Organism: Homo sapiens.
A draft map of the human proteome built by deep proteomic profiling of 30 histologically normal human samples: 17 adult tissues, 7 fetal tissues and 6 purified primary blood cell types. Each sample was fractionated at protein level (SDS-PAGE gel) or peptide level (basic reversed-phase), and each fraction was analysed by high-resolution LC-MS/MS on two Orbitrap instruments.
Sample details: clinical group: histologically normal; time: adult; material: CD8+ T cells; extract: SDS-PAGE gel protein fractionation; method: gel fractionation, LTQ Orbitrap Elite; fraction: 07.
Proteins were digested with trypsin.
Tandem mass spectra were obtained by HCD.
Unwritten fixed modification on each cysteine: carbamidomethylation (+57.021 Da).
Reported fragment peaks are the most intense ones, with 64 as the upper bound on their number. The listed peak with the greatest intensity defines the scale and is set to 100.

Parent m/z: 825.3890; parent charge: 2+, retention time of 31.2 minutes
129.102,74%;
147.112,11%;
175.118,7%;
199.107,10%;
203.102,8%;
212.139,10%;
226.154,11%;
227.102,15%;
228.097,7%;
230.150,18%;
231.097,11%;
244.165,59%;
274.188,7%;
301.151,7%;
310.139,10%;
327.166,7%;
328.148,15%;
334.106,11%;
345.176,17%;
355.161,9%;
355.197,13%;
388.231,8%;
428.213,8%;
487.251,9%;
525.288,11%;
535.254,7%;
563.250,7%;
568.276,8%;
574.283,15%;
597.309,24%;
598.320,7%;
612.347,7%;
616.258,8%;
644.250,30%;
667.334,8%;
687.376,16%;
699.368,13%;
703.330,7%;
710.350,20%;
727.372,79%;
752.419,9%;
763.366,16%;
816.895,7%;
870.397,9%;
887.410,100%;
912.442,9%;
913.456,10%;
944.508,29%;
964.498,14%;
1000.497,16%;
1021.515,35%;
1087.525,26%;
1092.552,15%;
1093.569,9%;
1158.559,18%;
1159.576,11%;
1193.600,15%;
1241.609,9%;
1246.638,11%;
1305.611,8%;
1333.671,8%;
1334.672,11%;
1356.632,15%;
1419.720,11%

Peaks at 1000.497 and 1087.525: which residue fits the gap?
Subtraction gives 87.028, which matches the residue mass of serine (S) (87.032).

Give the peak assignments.
* 147.11 = y1 +K
* 244.17 = y2 +P
* 487.25 = y4 +NE
* 574.28 = y5 +S
* 703.33 = y6 +E
* 887.41 = y8 +PS
* 1000.50 = y9 +L
* 1087.53 = y10 +S
* 1158.56 = y11 +A
* 230.15 = b2 +TK
* 345.18 = b3 +D
* 563.25 = b5 +M[Oxidation]A
* 763.37 = b7 +SL
* 129.10 = y1-H2O
* 226.15 = y2-H2O
* 355.20 = y3-H2O
* 1356.63 = y13-CH4SO
* 212.14 = b2-H2O
* 327.17 = b3-H2O
* 328.15 = b3-NH3
* 428.21 = b4-CH4SO
* 699.37 = b7-CH4SO
* 535.25 = a5
* 334.11 = int DM[Oxidation]A
* 644.25 = int PSESNE

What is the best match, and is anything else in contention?
TKDM[Oxidation]ASLPSESNEPK, probability 99%